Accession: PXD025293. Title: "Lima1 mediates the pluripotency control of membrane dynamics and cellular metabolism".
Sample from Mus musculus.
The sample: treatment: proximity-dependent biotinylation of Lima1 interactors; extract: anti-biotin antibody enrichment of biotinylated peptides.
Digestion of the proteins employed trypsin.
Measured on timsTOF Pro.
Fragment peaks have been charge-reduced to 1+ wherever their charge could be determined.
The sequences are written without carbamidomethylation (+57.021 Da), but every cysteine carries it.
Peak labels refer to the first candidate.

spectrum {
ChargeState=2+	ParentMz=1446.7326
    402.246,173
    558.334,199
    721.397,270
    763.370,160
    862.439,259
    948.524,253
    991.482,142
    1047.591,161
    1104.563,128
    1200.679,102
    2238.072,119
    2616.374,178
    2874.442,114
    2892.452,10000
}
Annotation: 402.246 = y3, 558.334 = y5, 721.397 = y6, 763.370 = b6, 862.439 = b7, 948.524 = y9, 991.482 = b8, 1047.591 = y10, 1104.563 = b9, 2616.374 = y23, 2892.452 = prec
Putative peptide: M[+15.9949]EPIYLVEIQCPEQVVGGIYGVLNR
Conf.: probable
Mods: oxidation on M1 | Protein match: Elongation factor 2 (Eef2, P58252) | Taxon: Mus musculus | Measured neutral mass: 2891.451 Da | Cleavage: one end was not made by the enzyme